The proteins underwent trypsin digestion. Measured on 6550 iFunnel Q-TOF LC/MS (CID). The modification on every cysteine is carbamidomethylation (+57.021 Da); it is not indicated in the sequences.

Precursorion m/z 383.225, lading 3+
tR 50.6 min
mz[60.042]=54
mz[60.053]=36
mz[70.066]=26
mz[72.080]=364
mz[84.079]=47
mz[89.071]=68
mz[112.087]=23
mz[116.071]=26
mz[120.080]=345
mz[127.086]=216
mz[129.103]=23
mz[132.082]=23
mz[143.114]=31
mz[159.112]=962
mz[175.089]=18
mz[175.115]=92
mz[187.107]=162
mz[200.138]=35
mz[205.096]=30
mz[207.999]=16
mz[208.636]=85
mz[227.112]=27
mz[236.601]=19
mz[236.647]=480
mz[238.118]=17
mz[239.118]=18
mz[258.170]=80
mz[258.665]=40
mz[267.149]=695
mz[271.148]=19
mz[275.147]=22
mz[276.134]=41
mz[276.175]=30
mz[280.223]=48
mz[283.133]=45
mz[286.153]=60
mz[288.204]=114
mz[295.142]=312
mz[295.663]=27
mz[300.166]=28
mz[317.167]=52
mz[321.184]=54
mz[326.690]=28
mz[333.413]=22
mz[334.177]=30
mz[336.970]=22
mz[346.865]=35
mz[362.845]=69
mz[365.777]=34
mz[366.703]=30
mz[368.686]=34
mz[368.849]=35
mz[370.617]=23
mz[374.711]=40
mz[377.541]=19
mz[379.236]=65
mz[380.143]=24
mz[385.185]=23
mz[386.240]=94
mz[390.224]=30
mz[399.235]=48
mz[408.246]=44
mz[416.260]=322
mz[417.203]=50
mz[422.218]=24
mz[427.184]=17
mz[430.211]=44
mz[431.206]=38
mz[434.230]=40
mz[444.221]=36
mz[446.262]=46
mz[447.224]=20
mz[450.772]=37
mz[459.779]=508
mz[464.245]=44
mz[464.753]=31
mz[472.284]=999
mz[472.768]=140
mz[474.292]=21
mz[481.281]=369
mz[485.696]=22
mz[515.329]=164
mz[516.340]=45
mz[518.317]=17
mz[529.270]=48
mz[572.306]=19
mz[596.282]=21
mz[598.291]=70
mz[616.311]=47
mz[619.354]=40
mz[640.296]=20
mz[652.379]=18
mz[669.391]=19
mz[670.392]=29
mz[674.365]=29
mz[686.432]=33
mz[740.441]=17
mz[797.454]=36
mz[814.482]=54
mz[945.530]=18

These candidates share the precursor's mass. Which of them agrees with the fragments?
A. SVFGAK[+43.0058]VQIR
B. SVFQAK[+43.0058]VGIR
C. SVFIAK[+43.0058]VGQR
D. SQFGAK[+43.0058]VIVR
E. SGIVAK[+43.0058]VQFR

A fits best.

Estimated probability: 0.90
Ions assigned:
m/z 159.112: a2+
m/z 481.281: y8++
m/z 72.080: immonium V
m/z 120.080: immonium F
m/z 416.260: y3+
m/z 515.329: y4+
m/z 187.107: b2+
m/z 472.768: y8-NH3++
m/z 288.204: y2+
m/z 208.636: y3++
m/z 258.170: y4++
m/z 379.236: y6++
m/z 814.482: y7+
m/z 317.167: b6++
m/z 399.235: y3-NH3+
m/z 616.311: b6-NH3+
m/z 276.134: int(FGA)
m/z 797.454: y7-NH3+
m/z 444.221: b5-H2O+
m/z 686.432: y5+
m/z 366.703: b7++
m/z 334.177: b3+
m/z 300.166: int(GAK[+43.0058])
m/z 422.218: b8-NH3++
m/z 112.087: immonium R-NH3
m/z 669.391: y5-NH3+
m/z 740.441: y6-NH3+